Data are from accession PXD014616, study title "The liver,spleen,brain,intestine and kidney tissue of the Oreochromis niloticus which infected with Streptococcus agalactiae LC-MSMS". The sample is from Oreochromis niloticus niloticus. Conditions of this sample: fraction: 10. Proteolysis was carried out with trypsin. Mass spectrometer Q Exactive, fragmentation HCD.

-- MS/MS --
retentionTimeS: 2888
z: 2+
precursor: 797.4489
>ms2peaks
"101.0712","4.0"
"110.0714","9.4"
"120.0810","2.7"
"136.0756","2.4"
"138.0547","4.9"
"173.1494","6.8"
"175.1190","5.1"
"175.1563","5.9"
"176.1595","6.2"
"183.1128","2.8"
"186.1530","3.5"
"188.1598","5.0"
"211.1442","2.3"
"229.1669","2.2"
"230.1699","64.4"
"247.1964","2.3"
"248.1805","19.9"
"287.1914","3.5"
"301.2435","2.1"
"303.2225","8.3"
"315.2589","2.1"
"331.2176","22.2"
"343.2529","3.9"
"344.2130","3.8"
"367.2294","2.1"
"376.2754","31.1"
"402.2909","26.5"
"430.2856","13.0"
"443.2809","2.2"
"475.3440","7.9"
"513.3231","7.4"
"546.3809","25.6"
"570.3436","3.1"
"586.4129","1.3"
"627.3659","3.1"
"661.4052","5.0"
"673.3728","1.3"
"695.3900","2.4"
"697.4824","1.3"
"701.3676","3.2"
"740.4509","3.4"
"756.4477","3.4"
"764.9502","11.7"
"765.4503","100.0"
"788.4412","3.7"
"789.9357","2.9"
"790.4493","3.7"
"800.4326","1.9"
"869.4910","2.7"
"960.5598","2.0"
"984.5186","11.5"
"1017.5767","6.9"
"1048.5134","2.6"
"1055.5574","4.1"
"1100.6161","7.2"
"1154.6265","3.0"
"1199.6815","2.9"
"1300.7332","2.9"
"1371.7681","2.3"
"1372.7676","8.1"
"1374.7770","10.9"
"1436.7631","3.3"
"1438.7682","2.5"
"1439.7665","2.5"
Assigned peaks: 376.2754 [y1 +K[+229.1629]] | 475.3440 [y2 +V] | 546.3809 [y3 +A] | 661.4052 [y4 +N[+0.9840]] | 790.4493 [y5 +E] | 960.5598 [y7 +GL] | 1017.5767 [y8 +G] | 331.2176 [b1 +[+229.1629]-T] | 430.2856 [b2 +V] | 1048.5134 [b8] | 1100.6161 [y9-CH4SO] | 1199.6815 [y10-CH4SO] | 513.3231 [b3-CH4SO] | 570.3436 [b4-CH4SO] | 627.3659 [b5-CH4SO] | 740.4509 [b6-CH4SO] | 869.4910 [b7-CH4SO] | 984.5186 [b8-CH4SO] | 1055.5574 [b9-CH4SO] | 1154.6265 [b10-CH4SO] | 303.2225 [a1] | 402.2909 [a2] | 765.4503 [prec-CH4SO(2+)] | 788.4412 [prec-H2O(2+)] | 230.1699 [intact tag]
Interpretation: [+229.1629]-TVM[+15.9949]GGLEN[+0.9840]AVK[+229.1629] [99%]
PTMs: a TMT 6/10/11-plex tag on the N-terminus, oxidation on M3, deamidation on N8 and a TMT 6/10/11-plex tag on K11
Chemical formula: C63[13C]8H122N14[15N]2O22S
Calculated monoisotopic mass: 1592.8849 Da
Precursor mass error: -1.1 ppm
Precursor neutral mass: 1592.883 Da
Order not fixed by the main ion series: G5-L6